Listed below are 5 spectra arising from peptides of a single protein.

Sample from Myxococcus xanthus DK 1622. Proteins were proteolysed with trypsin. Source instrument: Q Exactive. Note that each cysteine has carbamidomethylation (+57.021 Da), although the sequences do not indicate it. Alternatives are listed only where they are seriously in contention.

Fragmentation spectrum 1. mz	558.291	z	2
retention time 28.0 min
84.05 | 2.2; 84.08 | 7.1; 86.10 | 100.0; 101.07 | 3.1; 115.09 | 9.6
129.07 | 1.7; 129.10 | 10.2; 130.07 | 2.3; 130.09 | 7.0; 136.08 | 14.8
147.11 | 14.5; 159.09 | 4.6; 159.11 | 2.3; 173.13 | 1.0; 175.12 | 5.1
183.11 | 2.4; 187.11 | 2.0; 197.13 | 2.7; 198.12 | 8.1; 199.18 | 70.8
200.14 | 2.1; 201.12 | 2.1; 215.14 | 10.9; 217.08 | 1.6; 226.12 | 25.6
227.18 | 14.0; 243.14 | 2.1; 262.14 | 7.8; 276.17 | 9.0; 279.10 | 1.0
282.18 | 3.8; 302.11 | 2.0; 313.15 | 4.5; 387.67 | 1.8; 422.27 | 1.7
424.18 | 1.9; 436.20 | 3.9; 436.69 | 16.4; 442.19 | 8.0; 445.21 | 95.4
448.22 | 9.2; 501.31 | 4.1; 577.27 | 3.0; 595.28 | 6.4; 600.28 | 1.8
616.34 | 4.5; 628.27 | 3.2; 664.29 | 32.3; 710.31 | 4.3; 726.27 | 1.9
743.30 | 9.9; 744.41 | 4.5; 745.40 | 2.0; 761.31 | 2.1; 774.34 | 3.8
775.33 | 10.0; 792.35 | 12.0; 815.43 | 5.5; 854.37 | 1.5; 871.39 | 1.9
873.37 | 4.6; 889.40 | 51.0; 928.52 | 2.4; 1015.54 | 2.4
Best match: LLPQSEWDK
Conf.: 0.99
Fragment annotation:
86.10  imm L/I
445.21  y7++
199.18  a2
889.40  y7
664.29  y5
226.12  int(PQ)
436.69  y7-NH3++
147.11  y1
227.18  b2
792.35  y6
129.10  y1-H2O
775.33  y6-NH3
743.30  int(PQSEWD)
448.22  y3
198.12  int(PQ-CO)
442.19  int(PQSE)
262.14  y2
84.08  imm K-NH3
130.09  y1-NH3
159.09  imm W
313.15  int(PQS)
436.20  y7-H2O++
774.34  y6-H2O
628.27  int(PQSEW)
101.07  imm Q
577.27  y4
84.05  imm E-H2O
302.11  int(WD)
871.39  y7-H2O
387.67  y6-H2O++
217.08  int(SE)
Probably mixed in: VSLAQDGGVLR (2+), giving y1 175.12, b2 187.11, y5 501.31, y6 616.34, y8 815.43, y9 928.52

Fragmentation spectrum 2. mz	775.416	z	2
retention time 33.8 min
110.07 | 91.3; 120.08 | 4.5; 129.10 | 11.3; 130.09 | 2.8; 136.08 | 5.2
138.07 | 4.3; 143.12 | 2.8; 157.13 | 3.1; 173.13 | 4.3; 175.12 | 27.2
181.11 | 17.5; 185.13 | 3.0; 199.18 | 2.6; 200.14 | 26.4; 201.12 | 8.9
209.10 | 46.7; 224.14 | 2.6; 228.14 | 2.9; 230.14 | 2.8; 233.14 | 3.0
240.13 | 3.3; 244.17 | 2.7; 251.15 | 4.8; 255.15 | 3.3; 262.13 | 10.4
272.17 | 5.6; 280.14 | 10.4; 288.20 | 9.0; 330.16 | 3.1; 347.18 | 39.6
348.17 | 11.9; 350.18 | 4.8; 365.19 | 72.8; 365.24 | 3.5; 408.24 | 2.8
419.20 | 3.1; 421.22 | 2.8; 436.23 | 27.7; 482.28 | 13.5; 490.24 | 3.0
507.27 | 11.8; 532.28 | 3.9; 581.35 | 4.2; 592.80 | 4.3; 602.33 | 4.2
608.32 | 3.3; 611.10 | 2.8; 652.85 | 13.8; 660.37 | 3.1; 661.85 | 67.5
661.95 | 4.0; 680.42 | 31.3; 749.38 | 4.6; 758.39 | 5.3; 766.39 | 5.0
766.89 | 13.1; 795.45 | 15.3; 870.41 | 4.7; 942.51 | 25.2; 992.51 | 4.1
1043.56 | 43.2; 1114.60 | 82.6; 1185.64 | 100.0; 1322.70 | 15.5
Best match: NLHAATFDVVGHLR
Conf.: 0.99
Fragment annotation:
1185.64  y11
110.07  imm H
1114.60  y10
365.19  b3
661.85  y12++
209.10  int(HA)
1043.56  y9
347.18  b3-H2O
680.42  y6
436.23  b4
175.12  y1
200.14  a2
942.51  y8
181.11  int(HA-CO)
1322.70  y12
795.45  y7
652.85  y12-H2O++
482.28  y4
766.89  prec-NH3++
348.17  b3-NH3
507.27  b5
280.14  int(HAA)
288.20  y2
251.15  int(LH)
870.41  b8
120.08  imm F
581.35  y5
608.32  b6
419.20  b4-NH3
490.24  b5-NH3
228.14  b2
408.24  y3-NH3

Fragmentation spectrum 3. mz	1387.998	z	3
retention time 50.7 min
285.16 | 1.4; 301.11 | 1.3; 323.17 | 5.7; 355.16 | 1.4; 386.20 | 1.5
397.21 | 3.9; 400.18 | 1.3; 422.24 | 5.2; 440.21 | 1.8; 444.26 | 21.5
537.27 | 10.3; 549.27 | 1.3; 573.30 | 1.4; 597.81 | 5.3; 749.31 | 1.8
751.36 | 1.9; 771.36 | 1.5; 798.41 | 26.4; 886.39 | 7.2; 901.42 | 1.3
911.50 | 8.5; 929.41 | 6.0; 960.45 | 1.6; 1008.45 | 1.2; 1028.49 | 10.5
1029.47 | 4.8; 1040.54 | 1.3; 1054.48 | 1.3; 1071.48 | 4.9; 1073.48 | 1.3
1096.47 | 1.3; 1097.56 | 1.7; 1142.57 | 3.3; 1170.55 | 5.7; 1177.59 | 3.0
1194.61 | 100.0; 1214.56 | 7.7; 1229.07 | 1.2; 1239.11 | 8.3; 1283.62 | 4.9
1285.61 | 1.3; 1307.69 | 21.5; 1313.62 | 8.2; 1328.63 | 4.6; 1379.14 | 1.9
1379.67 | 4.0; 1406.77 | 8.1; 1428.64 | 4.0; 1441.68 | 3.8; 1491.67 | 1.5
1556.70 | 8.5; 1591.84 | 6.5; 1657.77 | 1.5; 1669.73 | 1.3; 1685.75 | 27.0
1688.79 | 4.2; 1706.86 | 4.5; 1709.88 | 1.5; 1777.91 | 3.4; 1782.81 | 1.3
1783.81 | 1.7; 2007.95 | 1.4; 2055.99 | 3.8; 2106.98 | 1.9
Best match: SGQLYGDAHVWVQDEPPQVDYADGQVIPGELPQEPATR
Conf.: 0.99
Fragment annotation:
1194.61  y11
1685.75  b15
798.41  y7
444.26  y4
1307.69  y12
1028.49  b10
537.27  int(PPQVD)
911.50  y8
1556.70  b14
1239.11  y23++
1313.62  b12
1406.77  y13
1214.56  b11
1591.84  y15
929.41  b9
323.17  int(PPQ)
597.81  y11++
422.24  int(PPQV)
1706.86  y16
397.21  int(IPGE)
1441.68  b13
2055.99  y19
1777.91  y17
1177.59  y11-NH3
2106.98  b19
440.21  int(PQVD)
1783.81  b16 13C
1097.56  y10
386.20  b4
1657.77  a15
285.16  int(GQV)
573.30  y5
2007.95  b18
355.16  int(PQE)
901.42  a9
549.27  b5
301.11  int(DGQ)
1782.81  b16
1040.54  y9
400.18  int(DGQV)

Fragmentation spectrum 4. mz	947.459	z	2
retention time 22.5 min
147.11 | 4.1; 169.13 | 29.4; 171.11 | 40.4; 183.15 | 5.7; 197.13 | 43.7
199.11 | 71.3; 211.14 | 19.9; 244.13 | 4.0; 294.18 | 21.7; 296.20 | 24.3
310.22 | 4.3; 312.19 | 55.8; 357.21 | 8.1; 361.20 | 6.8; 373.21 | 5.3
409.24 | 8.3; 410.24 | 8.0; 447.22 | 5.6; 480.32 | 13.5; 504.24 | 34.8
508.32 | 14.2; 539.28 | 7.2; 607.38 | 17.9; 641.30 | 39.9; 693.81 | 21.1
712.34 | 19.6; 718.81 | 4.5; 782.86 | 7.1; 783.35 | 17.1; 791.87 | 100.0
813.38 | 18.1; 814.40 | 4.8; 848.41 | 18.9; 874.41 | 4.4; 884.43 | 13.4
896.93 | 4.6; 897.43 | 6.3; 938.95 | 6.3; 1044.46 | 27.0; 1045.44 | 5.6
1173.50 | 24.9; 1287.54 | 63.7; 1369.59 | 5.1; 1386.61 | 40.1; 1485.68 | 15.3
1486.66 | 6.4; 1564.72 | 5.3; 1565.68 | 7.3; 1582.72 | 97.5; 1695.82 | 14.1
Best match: TPLPVVNECATAHGGQDK
Conf.: 0.99
Fragment annotation:
791.87  y15++
1582.72  y15
199.11  b2
1287.54  y12
312.19  b3
197.13  int(PV)
171.11  a2
1386.61  y13
641.30  y6
504.24  y5
169.13  int(PV-CO)
1044.46  y10
1173.50  y11
296.20  int(PVV)
294.18  b3-H2O
693.81  y13++
211.14  int(PL)
712.34  y7
848.41  y16++
813.38  y8
607.38  b6
783.35  y15-NH3++
1485.68  y14
508.32  b5
1695.82  y16
480.32  a5
884.43  y9
409.24  b4
410.24  int(PVVN)
1565.68  y15-NH3
539.28  int(PVVNE)
782.86  y15-H2O++
897.43  y17++ 13C
938.95  prec-NH3++
183.15  int(PL-CO)
447.22  y4
1564.72  y15-H2O
1369.59  y13-NH3
896.93  y17++
874.41  b17++
310.22  int(LPV)
147.11  y1
244.13  y2-H2O

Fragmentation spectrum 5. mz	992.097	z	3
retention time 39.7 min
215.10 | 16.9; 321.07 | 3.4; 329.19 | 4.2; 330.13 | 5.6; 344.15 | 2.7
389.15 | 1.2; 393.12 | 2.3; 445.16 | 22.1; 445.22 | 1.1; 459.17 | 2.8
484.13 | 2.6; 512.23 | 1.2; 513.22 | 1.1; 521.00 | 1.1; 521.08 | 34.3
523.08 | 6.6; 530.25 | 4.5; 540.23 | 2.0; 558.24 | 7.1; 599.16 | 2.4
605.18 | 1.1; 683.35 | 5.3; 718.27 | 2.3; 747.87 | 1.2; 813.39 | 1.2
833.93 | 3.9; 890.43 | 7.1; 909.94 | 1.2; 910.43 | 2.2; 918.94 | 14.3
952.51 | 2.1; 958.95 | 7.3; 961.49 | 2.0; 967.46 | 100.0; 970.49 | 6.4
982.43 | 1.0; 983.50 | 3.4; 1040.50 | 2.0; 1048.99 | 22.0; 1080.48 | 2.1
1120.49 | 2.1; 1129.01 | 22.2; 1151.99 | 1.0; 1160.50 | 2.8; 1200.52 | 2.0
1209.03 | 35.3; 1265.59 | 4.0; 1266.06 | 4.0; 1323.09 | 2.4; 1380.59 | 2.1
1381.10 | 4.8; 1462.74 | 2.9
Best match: DVDDICCYPGPGMECPRPIRPCVNP
Conf.: 0.99
Fragment annotation:
967.46  y17++
1209.03  y20++
1129.01  y19++
445.16  b4
1048.99  y18++
215.10  b2
918.94  y16++
958.95  y17-NH3++
890.43  y15++
558.24  b5
330.13  b3
683.35  y11++
1381.10  y23++ 13C
530.25  a5
321.07  int(CC)
344.15  int(DDI)
484.13  int(CCY)
1323.09  y22++
718.27  b6
910.43  y16-NH3++
1380.59  y23++
1120.49  y19-NH3++
952.51  y8
540.23  b5-H2O
1040.50  y18-NH3++
1200.52  y20-NH3++
389.15  int(DIC)
813.39  y13++
909.94  y16-H2O++
747.87  y12++

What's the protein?
Lipoprotein (MXAN_2660, Q1D8Z4).

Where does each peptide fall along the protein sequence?
TPLPVVNECATAHGGQDK (43-60), SGQLYGDAHVWVQDEPPQVDYADGQVIPGELPQEPATR (134-171), LLPQSEWDK (329-337), NLHAATFDVVGHLR (604-617), DVDDICCYPGPGMECPRPIRPCVNP (632-656).

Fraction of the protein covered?
That is 104 of 656 residues, so 16%.